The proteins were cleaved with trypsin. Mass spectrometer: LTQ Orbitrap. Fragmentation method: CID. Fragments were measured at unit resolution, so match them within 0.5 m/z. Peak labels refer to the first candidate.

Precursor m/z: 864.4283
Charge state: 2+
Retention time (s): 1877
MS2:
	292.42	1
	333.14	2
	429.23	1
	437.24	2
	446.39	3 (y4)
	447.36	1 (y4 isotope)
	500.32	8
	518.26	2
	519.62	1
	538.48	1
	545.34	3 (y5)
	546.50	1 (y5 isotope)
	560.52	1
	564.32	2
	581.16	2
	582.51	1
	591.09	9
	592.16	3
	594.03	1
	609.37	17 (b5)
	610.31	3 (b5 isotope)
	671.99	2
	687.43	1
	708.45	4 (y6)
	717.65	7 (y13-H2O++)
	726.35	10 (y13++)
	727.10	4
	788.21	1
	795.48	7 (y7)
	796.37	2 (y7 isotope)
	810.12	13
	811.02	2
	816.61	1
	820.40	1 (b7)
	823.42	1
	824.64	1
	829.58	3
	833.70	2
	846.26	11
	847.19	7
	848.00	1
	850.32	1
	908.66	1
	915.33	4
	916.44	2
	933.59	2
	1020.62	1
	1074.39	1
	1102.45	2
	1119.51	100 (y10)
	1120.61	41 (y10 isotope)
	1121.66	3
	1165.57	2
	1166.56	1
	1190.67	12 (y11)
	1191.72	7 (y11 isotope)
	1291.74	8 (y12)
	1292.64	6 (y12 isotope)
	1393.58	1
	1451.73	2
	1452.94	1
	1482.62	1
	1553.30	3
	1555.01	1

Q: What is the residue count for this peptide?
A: 15 amino acid residues.

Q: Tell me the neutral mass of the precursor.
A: The calculation (m/z − 1.00728) × 2 returns 1726.842 Da.

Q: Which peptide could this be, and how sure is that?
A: YLC[+57.0215]TAPNLSYVEAAR
Estimated confidence: almost certain, 99%
Runners-up: n/a